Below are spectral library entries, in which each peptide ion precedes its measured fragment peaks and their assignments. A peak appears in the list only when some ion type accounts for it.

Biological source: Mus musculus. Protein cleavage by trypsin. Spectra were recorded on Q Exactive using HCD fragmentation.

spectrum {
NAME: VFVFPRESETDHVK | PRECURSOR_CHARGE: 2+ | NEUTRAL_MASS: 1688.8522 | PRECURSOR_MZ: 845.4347
#ProductMz,Abundance,Ion
129.10,218,y1-H2O
130.09,78,y1-NH3
147.11,114,y1
219.15,84,a2
246.18,89,y2
247.14,212,b2
383.24,256,y3
672.83,109,y11++
722.85,1000,b12++
772.38,379,b13++
836.43,720,prec-H2O++
944.43,86,y8
1091.56,94,b9
1307.63,743,b11
}
ID confidence: very strong, 99%